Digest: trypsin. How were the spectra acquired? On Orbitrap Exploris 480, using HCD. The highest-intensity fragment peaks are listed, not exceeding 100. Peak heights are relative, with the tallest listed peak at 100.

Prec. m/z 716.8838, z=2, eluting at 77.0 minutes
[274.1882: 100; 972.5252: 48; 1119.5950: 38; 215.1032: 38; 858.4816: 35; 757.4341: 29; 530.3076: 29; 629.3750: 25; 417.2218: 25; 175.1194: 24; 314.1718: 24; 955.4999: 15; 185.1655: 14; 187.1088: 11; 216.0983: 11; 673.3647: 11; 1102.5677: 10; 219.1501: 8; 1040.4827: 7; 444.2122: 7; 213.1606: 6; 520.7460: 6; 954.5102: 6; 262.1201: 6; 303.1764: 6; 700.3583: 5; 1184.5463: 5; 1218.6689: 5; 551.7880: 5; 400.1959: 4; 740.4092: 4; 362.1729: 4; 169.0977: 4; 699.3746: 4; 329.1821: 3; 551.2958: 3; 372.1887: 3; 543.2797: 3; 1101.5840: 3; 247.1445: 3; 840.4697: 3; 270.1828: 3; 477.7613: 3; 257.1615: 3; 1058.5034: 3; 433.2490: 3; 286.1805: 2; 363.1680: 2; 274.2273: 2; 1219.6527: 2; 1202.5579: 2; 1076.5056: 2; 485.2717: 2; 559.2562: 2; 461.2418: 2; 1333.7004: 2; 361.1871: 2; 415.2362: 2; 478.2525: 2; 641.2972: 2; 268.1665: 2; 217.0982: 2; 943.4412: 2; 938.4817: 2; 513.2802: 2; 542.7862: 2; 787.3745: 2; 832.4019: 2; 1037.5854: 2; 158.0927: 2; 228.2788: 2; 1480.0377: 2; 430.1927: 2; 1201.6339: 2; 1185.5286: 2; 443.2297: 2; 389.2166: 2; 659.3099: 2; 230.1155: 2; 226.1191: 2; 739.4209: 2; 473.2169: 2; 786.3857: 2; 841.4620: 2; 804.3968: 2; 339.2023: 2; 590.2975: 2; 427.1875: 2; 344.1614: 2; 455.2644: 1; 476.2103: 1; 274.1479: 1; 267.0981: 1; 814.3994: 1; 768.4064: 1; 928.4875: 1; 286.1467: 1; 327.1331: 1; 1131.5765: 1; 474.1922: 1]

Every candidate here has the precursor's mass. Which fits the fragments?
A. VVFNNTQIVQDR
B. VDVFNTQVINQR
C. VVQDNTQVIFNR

Option B.

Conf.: very high, 99%
Peak assignments: 158.0927 (y1-NH3); 175.1194 (y1); 185.1655 (VI-CO internal); 187.1088 (a2); 213.1606 (VI internal); 215.1032 (b2); 216.0983 (NT internal); 219.1501 (VF-CO internal); 230.1155 (TQ internal); 247.1445 (VF internal); 262.1201 (FN internal); 286.1805 (a3); 303.1764 (y2); 314.1718 (b3); 329.1821 (TQV internal); 361.1871 (VFN internal); 362.1729 (DVF internal); 363.1680 (FNT internal); 400.1959 (y3-NH3); 417.2218 (y3); 433.2490 (a4); 443.2297 (b4-H2O); 455.2644 (QVIN internal); 461.2418 (b4); 477.7613 (y8-H2O^2+); 478.2525 (y8-NH3^2+); 513.2802 (y4-NH3); 530.3076 (y4); 551.2958 (y9-H2O^2+); 551.7880 (y9-NH3^2+); 629.3750 (y5); 659.3099 (b6-NH3); 740.4092 (y6-NH3); 757.4341 (y6); 786.3857 (b7-H2O); 804.3968 (b7); 840.4697 (y7-H2O); 841.4620 (y7-NH3); 858.4816 (y7); 954.5102 (y8-H2O); 955.4999 (y8-NH3); 972.5252 (y8); 1101.5840 (y9-H2O); 1102.5677 (y9-NH3); 1119.5950 (y9); 1201.6339 (y10-NH3); 1218.6689 (y10); 1333.7004 (y11)